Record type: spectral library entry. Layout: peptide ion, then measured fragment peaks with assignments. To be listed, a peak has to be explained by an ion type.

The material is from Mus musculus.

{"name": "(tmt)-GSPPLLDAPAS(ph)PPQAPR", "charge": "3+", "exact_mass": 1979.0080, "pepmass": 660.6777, "msms": {"665.375": [100.00, "y(6)"], "681.415": [96.83, "b(5)"], "374.225": [86.23, "b(2)"], "902.487": [67.14, "y(9)-98"], "230.171": [58.84, "cleaved tag"], "909.528": [46.61, "b(7)"], "653.421": [39.45, "a(5)"], "805.434": [28.17, "y(8)-98"], "367.702": [22.34, "y(7)-98^2"], "272.172": [18.31, "y(2)"], "734.397": [16.44, "y(7)-98"], "536.309": [13.98, "int. PPLLD"], "333.191": [13.02, "y(6)^2"], "169.098": [12.73, "int. AP"], "973.525": [12.73, "y(10)-98"], "229.119": [12.59, "int. LD"], "175.120": [12.21, "y(1)"], "346.230": [12.16, "a(2)"], "141.103": [12.03, "int. AP-28"], "1088.553": [11.14, "y(11)-98"], "343.210": [10.95, "y(3)"], "287.193": [10.61, "b(1)"], "980.565": [10.38, "b(8)"], "255.146": [10.10, "y(2)-17"], "794.500": [9.08, "b(6)"], "336.096": [8.95, "int. PAS(ph)"], "648.350": [7.95, "y(6)-17"], "356.214": [7.93, "b(2)-18"], "394.210": [6.82, "int. PPQA"], "226.119": [5.88, "int. PQ"]}}
How sure: secure